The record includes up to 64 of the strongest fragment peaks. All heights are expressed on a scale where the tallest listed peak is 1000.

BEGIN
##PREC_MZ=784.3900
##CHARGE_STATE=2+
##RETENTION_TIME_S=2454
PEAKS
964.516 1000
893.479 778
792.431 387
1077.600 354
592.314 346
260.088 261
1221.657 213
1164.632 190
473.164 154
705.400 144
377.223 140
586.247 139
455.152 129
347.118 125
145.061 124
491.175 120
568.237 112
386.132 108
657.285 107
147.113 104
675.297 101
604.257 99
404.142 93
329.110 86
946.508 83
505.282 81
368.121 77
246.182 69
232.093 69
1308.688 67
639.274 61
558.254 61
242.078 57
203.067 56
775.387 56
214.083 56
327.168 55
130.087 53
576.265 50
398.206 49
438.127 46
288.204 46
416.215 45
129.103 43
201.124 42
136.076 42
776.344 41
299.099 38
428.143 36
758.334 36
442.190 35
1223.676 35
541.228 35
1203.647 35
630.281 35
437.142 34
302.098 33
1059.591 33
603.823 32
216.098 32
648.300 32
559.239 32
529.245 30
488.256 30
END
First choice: SGDSGSLATSISQMVK
Match confidence: 0.99
Mods: none | Theoretical neutral mass: 1566.7559 Da | Mass error: +6.1 ppm | Intensity explained: 84% | Bonds covered: 14 of 15 | Protein's organism: Homo sapiens | Measured neutral mass: 1566.765 Da
Fragment assignments:
* 964.516 = y9+
* 893.479 = y8+
* 792.431 = y7+
* 1077.600 = y10+
* 592.314 = y5+
* 260.088 = b3+
* 1221.657 = y12+
* 1164.632 = y11+
* 473.164 = b6-H2O+
* 705.400 = y6+
* 377.223 = y3+
* 586.247 = b7-H2O+
* 347.118 = b4+
* 145.061 = b2+
* 491.175 = b6+
* 386.132 = b5-H2O+
* 657.285 = b8-H2O+
* 147.113 = y1+
* 675.297 = b8+
* 604.257 = b7+
* 404.142 = b5+
* 329.110 = b4-H2O+
* 946.508 = y9-H2O+
* 505.282 = y4+
* 246.182 = y2+
* 232.093 = a3+
* 1308.688 = y13+
* 242.078 = b3-H2O+
* 203.067 = int DS
* 775.387 = prec-H2O++
* 130.087 = y1-NH3+
* 576.265 = a7+
* 416.215 = int SISQ
* 129.103 = y1-H2O+
* 201.124 = int SL
* 776.344 = b9+
* 758.334 = b9-H2O+
* 1203.647 = y12-H2O+
* 1059.591 = y10-H2O+
* 216.098 = int SQ
* 488.256 = y4-NH3+

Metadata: organism=Homo sapiens. Fragmentation | HCD.